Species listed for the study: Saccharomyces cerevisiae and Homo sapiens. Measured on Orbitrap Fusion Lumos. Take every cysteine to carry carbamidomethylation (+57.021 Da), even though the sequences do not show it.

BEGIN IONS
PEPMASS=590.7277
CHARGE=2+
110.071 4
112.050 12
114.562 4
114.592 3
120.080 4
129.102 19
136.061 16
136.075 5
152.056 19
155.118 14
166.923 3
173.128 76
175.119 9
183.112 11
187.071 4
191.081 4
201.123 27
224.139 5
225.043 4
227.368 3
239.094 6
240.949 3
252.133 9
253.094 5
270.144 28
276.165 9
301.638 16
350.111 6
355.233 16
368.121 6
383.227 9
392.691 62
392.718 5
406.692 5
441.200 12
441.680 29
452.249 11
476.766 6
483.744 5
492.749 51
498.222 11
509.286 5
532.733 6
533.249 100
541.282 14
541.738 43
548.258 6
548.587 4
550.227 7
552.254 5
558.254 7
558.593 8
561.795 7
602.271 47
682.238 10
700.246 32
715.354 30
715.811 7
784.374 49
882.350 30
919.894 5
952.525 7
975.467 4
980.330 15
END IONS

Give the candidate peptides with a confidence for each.
SLS[+79.9663]LS[+79.9663]PCTR
Certainty: 0.99
Runners-up: n/a

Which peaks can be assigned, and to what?
173.13 (a2) | 175.12 (y1) | 183.11 (b2-H2O) | 201.12 (b2) | 270.14 (b3-H3PO4) | 276.17 (y2) | 301.64 (y5-H3PO4(2+)) | 350.11 (b3-H2O) | 368.12 (b3) | 383.23 (b4-H3PO4) | 441.68 (y7-H3PO4(2+)) | 498.22 (y8-H3PO4(2+)) | 533.25 (y4) | 541.74 (prec-H3PO4(2+)) | 550.23 (b5-H3PO4) | 602.27 (y5-H3PO4) | 682.24 (y5-H2O) | 700.25 (y5) | 715.35 (y6-H3PO4) | 882.35 (y7-H3PO4) | 980.33 (y7)